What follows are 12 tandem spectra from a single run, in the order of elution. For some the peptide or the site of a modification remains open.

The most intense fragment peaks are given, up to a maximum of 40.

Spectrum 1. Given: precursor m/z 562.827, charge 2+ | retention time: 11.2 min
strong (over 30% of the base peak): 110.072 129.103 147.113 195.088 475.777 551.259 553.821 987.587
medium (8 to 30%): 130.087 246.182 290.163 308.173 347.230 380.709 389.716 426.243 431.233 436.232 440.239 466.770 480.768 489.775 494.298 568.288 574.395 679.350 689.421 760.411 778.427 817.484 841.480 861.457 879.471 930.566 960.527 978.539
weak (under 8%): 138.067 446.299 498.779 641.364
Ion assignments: no assignments
Suggested sequence: no confident match

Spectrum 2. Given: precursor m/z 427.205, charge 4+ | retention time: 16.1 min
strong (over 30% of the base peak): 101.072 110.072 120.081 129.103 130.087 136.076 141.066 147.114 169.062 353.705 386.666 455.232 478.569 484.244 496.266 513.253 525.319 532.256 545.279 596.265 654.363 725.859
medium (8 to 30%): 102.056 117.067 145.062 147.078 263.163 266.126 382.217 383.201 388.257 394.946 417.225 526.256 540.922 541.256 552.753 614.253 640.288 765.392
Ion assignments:
147.114	y1
388.257	y3
525.319	y4
263.163	y4++
654.363	y5
455.232	y10+++
725.859	y11++
484.244	y11+++
513.253	y12+++
532.256	y13+++
169.062	b2
614.253	b6
129.103	y1-H2O
130.087	y1-NH3
765.392	y6-NH3
383.201	y6-NH3++
141.066	a2
117.067	internal GS-CO
145.062	internal GS
266.126	internal HQ
101.072	immonium Q
102.056	immonium E
110.072	immonium H
120.081	immonium F
136.076	immonium Y
Suggested sequence: [Glu->pyro-Glu]-EGSSDRYFQEHQLK
Estimated probability: 65%
Lower-ranked matches: n/a

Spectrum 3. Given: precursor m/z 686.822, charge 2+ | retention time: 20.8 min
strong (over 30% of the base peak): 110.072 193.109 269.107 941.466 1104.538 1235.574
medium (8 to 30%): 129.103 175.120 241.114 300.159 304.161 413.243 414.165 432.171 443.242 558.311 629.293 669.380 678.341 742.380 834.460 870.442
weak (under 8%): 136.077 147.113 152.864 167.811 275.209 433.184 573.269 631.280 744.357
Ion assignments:
175.120	y1
304.161	y2
629.293	y5
742.380	y6
870.442	y7
941.466	y8
1104.538	y9
1235.574	y10
269.107	b2
432.171	b3
631.280	b5
744.357	b6
414.165	b3-H2O
241.114	a2
110.072	immonium H
136.077	immonium Y
Suggested sequence: HMYAQIID[Dehydrated]DER
Estimated probability: 45%
Lower-ranked matches: HMYAQIIDD[Dehydrated]ER (45%)
The fragments leave the site open.

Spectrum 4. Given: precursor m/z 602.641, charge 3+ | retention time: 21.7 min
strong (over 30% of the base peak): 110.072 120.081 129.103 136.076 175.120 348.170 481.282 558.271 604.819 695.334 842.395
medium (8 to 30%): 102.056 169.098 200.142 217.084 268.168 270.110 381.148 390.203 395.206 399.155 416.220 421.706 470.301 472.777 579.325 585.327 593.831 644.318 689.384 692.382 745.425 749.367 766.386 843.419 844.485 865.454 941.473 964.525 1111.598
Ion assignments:
175.120	y1
395.206	y3
558.271	y4
842.395	y6
421.706	y6++
941.473	y7
604.819	y10++
399.155	b4
695.334	b7
348.170	b7++
766.386	b8
865.454	b9
964.525	b10
1111.598	b11
270.110	b3-H2O
381.148	b4-H2O
749.367	b8-NH3
102.056	a1
169.098	internal PA
200.142	internal AK
268.168	internal PAV
110.072	immonium H
120.081	immonium F
136.076	immonium Y
Suggested sequence: EASE[Dehydrated]AKPAVVFHYGYR
Estimated probability: 40%
Lower-ranked matches: EAS[Dehydrated]EAKPAVVFHYGYR (30%); E[Dehydrated]ASEAKPAVVFHYGYR (15%)
The fragments leave the site open.

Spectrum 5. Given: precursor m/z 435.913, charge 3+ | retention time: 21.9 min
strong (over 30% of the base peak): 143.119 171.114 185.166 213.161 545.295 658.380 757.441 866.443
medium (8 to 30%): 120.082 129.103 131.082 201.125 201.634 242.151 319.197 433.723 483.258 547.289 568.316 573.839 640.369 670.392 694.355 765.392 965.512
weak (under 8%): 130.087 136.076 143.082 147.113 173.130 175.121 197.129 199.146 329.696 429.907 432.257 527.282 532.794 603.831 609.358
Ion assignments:
147.113	y1
866.443	y8
433.723	y8++
965.512	y9
483.258	y9++
532.794	y10++
568.316	y11++
171.114	b2
242.151	b3
129.103	y1-H2O
130.087	y1-NH3
143.119	a2
429.907	prec-H2O+++
120.082	immonium F
Suggested sequence: GLAVVE[Methyl]EAGTAFK
Estimated probability: 15%
Lower-ranked matches: GLAVVEE[Methyl]AGTAFK (15%)
The fragments leave the site open.

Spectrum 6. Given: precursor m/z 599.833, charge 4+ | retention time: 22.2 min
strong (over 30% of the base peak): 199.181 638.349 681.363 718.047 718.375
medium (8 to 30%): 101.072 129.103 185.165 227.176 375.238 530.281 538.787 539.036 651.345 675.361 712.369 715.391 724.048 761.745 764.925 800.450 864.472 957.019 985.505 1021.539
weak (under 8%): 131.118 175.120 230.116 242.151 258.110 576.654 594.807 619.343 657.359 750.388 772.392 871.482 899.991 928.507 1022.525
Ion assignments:
175.120	y1
530.281	y10++
594.807	y11++
651.345	y12++
715.391	y13++
764.925	y14++
800.450	y15++
864.472	y16++
576.654	y16+++
899.991	y17++
928.507	y18++
619.343	y18+++
957.019	y19++
638.349	y19+++
1021.539	y20++
681.363	y20+++
724.048	y21+++
761.745	y22+++
227.176	b2
985.505	y9-NH3
199.181	a2
230.116	internal QE-CO
242.151	internal LQ
258.110	internal QE
101.072	immonium Q
Suggested sequence: ILQEGGAQAVKLEGGQEVAD[Methyl]TIR
Estimated probability: 55%
Lower-ranked matches: ILQEGGAQAVKLEGGQE[Methyl]VADTIR (25%)
The fragments leave the site open.

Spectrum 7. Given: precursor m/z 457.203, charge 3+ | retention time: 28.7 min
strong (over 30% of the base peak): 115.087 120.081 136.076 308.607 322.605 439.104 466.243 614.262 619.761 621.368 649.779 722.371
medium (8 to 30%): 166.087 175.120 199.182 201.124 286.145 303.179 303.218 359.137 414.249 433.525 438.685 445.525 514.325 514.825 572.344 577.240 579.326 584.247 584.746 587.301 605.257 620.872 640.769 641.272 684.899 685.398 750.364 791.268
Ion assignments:
175.120	y1
303.179	y2
466.243	y3
579.326	y4
614.262	y9++
649.779	y10++
433.525	y10+++
791.268	b7
438.685	y6-NH3++
577.240	y8-NH3++
605.257	y9-H2O++
640.769	y10-H2O++
641.272	y10-NH3++
115.087	a2
120.081	immonium F
136.076	immonium Y
Suggested sequence: AAGNYEFLYQR + a calcium ion in place of two protons (+37.947 Da) (site open)
Estimated probability: 90%
Lower-ranked matches: n/a

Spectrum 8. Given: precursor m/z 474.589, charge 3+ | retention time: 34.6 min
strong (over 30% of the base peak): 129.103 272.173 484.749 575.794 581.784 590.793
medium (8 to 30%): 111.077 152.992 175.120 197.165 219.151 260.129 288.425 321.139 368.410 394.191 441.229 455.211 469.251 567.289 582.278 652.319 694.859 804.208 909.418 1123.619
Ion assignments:
175.120	y1
272.173	y2
484.749	y8++
590.793	y10++
575.794	b10++
581.784	y10-H2O++
582.278	y10-NH3++
567.289	b10-NH3++
Suggested sequence: KLPDALFVIDPR + a calcium ion in place of two protons (+37.947 Da) (site open)
Estimated probability: 40%
Lower-ranked matches: n/a

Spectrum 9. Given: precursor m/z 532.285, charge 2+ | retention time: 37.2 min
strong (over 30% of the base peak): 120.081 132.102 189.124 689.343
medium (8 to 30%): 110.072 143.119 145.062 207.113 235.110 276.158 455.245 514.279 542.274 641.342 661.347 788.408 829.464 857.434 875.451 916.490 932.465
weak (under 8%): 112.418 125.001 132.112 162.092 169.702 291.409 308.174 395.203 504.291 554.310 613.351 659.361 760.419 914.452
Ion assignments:
132.102	y1
189.124	y2
276.158	y3
659.361	y6
829.464	y8
916.490	y9
235.110	b2
542.274	b5
689.343	b6
788.408	b7
875.451	b8
932.465	b9
504.291	y5-H2O
641.342	y6-H2O
857.434	b8-H2O
914.452	b9-H2O
207.113	a2
514.279	a5
661.347	a6
760.419	a7
145.062	internal SG
308.174	internal GLH
395.203	internal SGLH
455.245	internal GLHF
110.072	immonium H
120.081	immonium F
Suggested sequence: FSGLHFVSGL
Estimated probability: 99%
Lower-ranked matches: n/a
Modified residues: none | Explained intensity: 90% | Bond coverage: 8 of 9 | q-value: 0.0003 | Residues whose order the peaks leave open: G3-L4

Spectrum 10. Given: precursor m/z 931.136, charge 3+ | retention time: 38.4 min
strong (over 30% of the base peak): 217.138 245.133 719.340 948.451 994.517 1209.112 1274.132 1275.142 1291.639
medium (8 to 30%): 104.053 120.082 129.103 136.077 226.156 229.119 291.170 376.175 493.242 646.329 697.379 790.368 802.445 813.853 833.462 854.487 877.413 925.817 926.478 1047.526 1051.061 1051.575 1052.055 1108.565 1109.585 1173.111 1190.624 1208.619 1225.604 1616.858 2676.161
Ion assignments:
291.170	y3
493.242	y5
719.340	y7
790.368	y8
877.413	y9
948.451	y10
1047.526	y11
1291.639	y13
646.329	y13++
994.517	y20++
1051.061	y21++
1108.565	y22++
1173.111	y23++
1208.619	y24++
1274.132	y25++
245.133	b2
376.175	b3
129.103	y1-H2O
217.138	a2
226.156	internal PK
229.119	internal DL
104.053	immonium M
120.082	immonium F
1209.112	y24++ iso1
Suggested sequence: MLMAEDLGVDTPKVPFVASAPEAMSGK
Estimated probability: 99%
Lower-ranked matches: n/a
Modified residues: none | Explained intensity: 73% | Bond coverage: 14 of 26 | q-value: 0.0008 | Residues whose order the peaks leave open: M1-L2, G8-V14, P15-F16, P21-E22, A23-M24, S25-K27

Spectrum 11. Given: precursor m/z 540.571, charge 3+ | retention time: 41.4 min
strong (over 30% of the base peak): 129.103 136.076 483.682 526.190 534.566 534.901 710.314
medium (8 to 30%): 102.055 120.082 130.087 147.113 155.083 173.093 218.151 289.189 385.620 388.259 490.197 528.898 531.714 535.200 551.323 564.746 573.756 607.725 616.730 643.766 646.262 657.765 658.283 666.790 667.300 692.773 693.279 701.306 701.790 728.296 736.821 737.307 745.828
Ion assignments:
147.113	y1
218.151	y2
289.189	y3
388.259	y4
551.323	y5
573.756	y10++
666.790	y11++
710.314	y12++
745.828	y13++
129.103	y1-H2O
130.087	y1-NH3
564.746	y10-H2O++
658.283	y11-NH3++
701.306	y12-H2O++
701.790	y12-NH3++
736.821	y13-H2O++
737.307	y13-NH3++
102.055	a1
173.093	a2
534.566	prec-H2O+++
534.901	prec-NH3+++
136.076	immonium Y
Suggested sequence: EASWEEALDYVAAK plus a calcium ion in place of two protons (+37.947 Da), site not determined
Estimated probability: 90%
Lower-ranked matches: n/a

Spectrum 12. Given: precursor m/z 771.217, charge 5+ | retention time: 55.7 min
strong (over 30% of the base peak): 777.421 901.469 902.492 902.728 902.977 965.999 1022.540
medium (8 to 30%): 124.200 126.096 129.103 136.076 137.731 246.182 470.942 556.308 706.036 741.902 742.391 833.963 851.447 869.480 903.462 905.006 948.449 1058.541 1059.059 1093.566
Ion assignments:
246.182	y2
901.469	y17++
965.999	y18++
1022.540	y19++
1093.566	y21++
741.902	b15++
777.421	b16++
833.963	b17++
556.308	b17+++
869.480	b18++
905.006	b19++
129.103	y1-H2O
136.076	immonium Y
Suggested sequence: TADKAVILGGDRADVALAALETSTSVLILTGGLYPDVK and a potassium ion in place of a proton (+37.956 Da), position not fixed by the fragments
Estimated probability: 40%
Lower-ranked matches: n/a

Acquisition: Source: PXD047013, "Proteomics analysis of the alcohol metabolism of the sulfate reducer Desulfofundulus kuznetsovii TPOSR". The sample derives from Desulfofundulus sp. TPOSR. Recorded for this sample: strain: TPOSR (DSM 110707); genome: GCF_011393055.1; material: cells; treatment: lactate (20 mM) as electron donor; time: mid-exponential phase. The proteins underwent trypsin digestion. How were the spectra acquired? On Orbitrap Exploris 480, using HCD.